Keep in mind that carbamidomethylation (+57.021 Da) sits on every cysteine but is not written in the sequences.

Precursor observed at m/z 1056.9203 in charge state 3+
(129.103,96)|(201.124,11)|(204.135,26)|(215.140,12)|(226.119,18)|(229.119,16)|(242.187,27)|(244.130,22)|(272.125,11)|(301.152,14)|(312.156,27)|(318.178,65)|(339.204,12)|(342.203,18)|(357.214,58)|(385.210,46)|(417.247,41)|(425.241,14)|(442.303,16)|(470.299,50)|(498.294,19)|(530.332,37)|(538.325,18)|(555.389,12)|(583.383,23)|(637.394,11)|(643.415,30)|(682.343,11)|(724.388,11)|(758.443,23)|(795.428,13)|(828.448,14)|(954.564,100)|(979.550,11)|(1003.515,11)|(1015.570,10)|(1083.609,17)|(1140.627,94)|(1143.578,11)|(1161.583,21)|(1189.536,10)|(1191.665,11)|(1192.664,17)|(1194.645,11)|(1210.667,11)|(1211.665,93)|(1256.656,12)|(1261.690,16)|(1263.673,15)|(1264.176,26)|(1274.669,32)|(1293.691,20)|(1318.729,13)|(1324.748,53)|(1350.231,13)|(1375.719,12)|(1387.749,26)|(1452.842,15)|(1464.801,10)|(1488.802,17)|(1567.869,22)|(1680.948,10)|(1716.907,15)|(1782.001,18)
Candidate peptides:
1. IKDILGM(ox)SEGTIITLDKLAGEPVDILVNGK (confidence 99%)
Elemental formula: C140H242N34O46S | Matched intensity: 87% | Bond coverage: 23 of 29 | Neutral mass: 3167.739 Da
Matched peaks:
129.103 y(1)-H2O
201.124 internal DI-CO
204.135 y(2)
215.140 internal TI
229.119 internal DI
242.187 b(2)
244.130 internal KD
301.152 y(3)-NH3
312.156 internal PVD
318.178 y(3)
339.204 b(3)-H2O
342.203 internal DIL
357.214 b(3)
417.247 y(4)
425.241 internal PVDI
442.303 a(4)
470.299 b(4)
530.332 y(5)
538.325 internal PVDIL
555.389 a(5)
583.383 b(5)
637.394 internal PVDILV
643.415 y(6)
758.443 y(7)
954.564 y(9)
979.550 b(18)(2+)
1003.515 b(9)
1083.609 y(10)
1140.627 y(11)
1143.578 b(11)-H2O
1161.583 b(11)
1191.665 y(23)(2+)
1194.645 y(12)-NH3
1210.667 b(12)-CH4SO
1211.665 y(12)
1256.656 b(12)-H2O
1261.690 y(25)-CH4SO(2+)
1263.673 b(24)(2+)
1264.176 b(24)(2+) M+1
1274.669 b(12)
1293.691 y(25)(2+)
1324.748 y(13)
1350.231 y(26)(2+)
1387.749 b(13)
1452.842 y(14)
1488.802 b(14)
1567.869 y(15)
1680.948 y(16)
1716.907 b(16)
1782.001 y(17)

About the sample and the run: The sample was prepared from Borreliella burgdorferi. Sample conditions: run type: fraction series; strain: B31-5A4; extract: total proteome, high pH reversed-phase fractionation; fraction: fraction 10.